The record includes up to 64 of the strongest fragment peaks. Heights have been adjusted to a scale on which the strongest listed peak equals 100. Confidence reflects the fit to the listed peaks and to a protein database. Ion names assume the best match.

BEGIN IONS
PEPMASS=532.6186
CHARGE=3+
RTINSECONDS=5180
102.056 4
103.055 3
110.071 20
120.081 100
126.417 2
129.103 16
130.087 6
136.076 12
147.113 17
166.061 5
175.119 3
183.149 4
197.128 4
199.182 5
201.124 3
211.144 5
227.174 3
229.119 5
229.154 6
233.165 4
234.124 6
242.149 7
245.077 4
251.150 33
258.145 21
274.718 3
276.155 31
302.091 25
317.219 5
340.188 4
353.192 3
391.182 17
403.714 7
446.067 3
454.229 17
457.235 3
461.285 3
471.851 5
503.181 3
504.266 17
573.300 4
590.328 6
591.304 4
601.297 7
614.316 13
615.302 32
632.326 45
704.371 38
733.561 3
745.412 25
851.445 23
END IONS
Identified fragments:
147.11,y1 +K
276.16,y2 +E
391.18,y3 +D
504.27,y4 +L
632.33,y5 +Q
745.41,y6 +L
251.15,b2 +LH
461.29,b4 +PL
590.33,b5 +E
704.37,b6 +N
851.45,b7 +F
129.10,y1-H2O
130.09,y1-NH3
258.15,y2-H2O
614.32,y5-H2O
615.30,y5-NH3
183.15,int PL-CO
201.12,int LD-CO
211.14,int PL
229.12,int LD
242.15,int LQ
245.08,int DE
340.19,int PLE
454.23,int PLEN
601.30,int PLENF
102.06,immonium E
110.07,immonium H
120.08,immonium F
Plausible peptides:
1. LHPLENFLQLDEK | 0.99
Modified residues: none | Elemental formula: C73H114N18O22 | Backbone bonds with an ion: 10 of 12 | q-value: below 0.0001 | Order taken from the database: L1-H2, P3-L4

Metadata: The biological source of the sample is Arabidopsis thaliana. Sample details: strain: Columbia-0; genotype: wild type. Digestion was done with trypsin. The instrument in this experiment was Q Exactive HF; ions were fragmented by HCD.